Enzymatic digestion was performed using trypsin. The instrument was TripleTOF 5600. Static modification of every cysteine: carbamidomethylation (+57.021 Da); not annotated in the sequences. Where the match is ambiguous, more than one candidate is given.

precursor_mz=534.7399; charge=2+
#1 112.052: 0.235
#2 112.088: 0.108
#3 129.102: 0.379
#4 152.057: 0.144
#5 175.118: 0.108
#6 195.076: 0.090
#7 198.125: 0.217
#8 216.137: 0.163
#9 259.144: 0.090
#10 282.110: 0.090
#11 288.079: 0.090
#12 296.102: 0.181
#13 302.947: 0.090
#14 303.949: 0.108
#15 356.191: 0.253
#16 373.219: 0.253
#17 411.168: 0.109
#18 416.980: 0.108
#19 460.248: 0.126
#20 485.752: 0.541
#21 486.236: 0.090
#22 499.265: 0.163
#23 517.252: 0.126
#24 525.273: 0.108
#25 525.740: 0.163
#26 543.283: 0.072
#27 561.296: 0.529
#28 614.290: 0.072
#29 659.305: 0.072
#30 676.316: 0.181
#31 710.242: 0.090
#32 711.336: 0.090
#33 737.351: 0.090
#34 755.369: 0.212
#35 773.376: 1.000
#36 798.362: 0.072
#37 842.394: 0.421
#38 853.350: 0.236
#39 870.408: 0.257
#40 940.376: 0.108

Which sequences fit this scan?
KS(ph)PDTSPTR
Assignment confidence: high

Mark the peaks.
112.088 = R-17 immonium, 175.118 = y1, 198.125 = b2-98, 259.144 = y2-17, 296.102 = b2, 356.191 = y3-17, 373.219 = y3, 460.248 = y4, 485.752 = prec-98^2, 525.740 = prec-18^2, 543.283 = y5-18, 561.296 = y5, 659.305 = y6-17, 676.316 = y6, 755.369 = y7-18, 773.376 = y7, 842.394 = y8-98, 940.376 = y8

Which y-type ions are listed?
y1, y3, y4, y5, y6, y7 and y8.

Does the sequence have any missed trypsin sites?
The missed-cleavage count is 1, with no cut after K1.